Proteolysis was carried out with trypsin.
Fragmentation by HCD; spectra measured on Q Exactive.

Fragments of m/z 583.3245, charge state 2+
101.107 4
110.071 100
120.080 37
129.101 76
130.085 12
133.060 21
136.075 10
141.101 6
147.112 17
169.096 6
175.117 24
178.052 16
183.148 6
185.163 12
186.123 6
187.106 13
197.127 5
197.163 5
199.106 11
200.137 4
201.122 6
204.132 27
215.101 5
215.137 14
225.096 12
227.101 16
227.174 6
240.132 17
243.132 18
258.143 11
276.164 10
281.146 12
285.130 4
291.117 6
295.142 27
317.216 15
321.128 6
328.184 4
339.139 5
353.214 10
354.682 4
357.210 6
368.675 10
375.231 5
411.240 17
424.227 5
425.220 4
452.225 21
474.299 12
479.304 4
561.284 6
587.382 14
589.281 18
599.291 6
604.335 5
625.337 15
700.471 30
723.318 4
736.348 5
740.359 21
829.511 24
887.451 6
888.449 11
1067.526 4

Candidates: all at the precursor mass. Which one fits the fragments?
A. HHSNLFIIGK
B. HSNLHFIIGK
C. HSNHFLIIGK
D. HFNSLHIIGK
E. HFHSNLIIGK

Best fit: B

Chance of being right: 0.99
Annotation: immonium H (110.071), y1-18 (129.101), immonium F (120.080), b5(2+) (295.142), y2 (204.132), b4 (452.225), b5 (589.281), y1 (147.112), y3 (317.216), y2-17 (187.106), b2 (225.096), y1-17 (130.085), b6(2+) (368.675), a5 (561.284), b3-18 (321.128), y2-18 (186.123), b6 (736.348), b3 (339.139), a4 (424.227), immonium K (101.107), b7(2+) (425.220)